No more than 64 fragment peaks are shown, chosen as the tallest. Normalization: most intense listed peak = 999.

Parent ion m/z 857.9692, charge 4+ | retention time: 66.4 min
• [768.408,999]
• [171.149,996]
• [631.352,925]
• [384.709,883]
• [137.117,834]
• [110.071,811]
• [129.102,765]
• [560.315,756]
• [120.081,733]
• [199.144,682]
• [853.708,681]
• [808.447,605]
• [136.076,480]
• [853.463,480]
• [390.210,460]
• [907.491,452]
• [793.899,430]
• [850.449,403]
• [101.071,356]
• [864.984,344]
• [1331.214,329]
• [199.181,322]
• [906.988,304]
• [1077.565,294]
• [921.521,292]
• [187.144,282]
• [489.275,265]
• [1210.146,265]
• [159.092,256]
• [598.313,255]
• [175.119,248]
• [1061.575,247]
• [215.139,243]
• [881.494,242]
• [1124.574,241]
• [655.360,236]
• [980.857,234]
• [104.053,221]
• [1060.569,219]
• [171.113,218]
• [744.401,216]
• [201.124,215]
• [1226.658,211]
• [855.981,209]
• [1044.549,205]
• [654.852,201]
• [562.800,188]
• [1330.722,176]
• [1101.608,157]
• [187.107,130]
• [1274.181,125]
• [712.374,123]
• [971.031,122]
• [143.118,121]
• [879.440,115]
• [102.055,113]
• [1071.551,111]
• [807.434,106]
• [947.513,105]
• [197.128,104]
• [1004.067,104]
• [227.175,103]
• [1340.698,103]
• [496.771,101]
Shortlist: {"VVVSGGRGLKSGENFKLLYDLADQLHAAVGASR picked at isotope +1": "fairly confident, 90%"}
Calculated mass: 3426.8372 Da; Backbone bonds with an ion: 18 of 32; Protein: Electron transfer flavoprotein subunit alpha, mitochondrial (ETFA, P13804); Species: Homo sapiens; Measured neutral mass: 3427.848 Da (M+1 peak)
Fragment annotation:
• [768.408,999] y8
• [171.149,996] a2
• [631.352,925] y7
• [384.709,883] y8++
• [137.117,834] none
• [110.071,811] Imm-H
• [129.102,765] none
• [560.315,756] y6
• [120.081,733] Imm-F
• [199.144,682] b2
• [853.708,681] parent-NH3++++ isotope
• [808.447,605] b16++
• [136.076,480] Imm-Y
• [853.463,480] parent-NH3++++
• [390.210,460] y4
• [907.491,452] y17++ isotope
• [793.899,430] y15++
• [850.449,403] y16++
• [101.071,356] Imm-Q
• [864.984,344] b17++
• [1331.214,329] b25++ isotope
• [199.181,322] int(LL-CO)
• [906.988,304] y17++
• [1077.565,294] none
• [921.521,292] b18++
• [187.144,282] none
• [489.275,265] y5
• [1210.146,265] b23++
• [159.092,256] none
• [598.313,255] y12++
• [175.119,248] y1
• [1061.575,247] none
• [215.139,243] none
• [881.494,242] y9
• [1124.574,241] y11
• [655.360,236] y13++ isotope
• [980.857,234] none
• [104.053,221] none
• [1060.569,219] b20++
• [171.113,218] int(GL)
• [744.401,216] b15++
• [201.124,215] none
• [1226.658,211] none
• [855.981,209] b17-H2O++
• [1044.549,205] y19++
• [654.852,201] y13++
• [562.800,188] y11++
• [1330.722,176] b25++
• [1101.608,157] none
• [187.107,130] int(VS)
• [1274.181,125] b24++
• [712.374,123] y14++
• [971.031,122] y18++
• [143.118,121] int(GL-CO)
• [879.440,115] none
• [102.055,113] Imm-E
• [1071.551,111] none
• [807.434,106] none
• [947.513,105] none
• [197.128,104] none
• [1004.067,104] none
• [227.175,103] int(LL)
• [1340.698,103] none
• [496.771,101] y10-NH3++

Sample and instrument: Sample species: Homo sapiens. The sample: strain: MCF-7; material: cell lysate; method: SILAC, Q Exactive; silac pair: MCF-7 vs MCF-7 control. The digest was prepared with trypsin. Fragmentation used: HCD.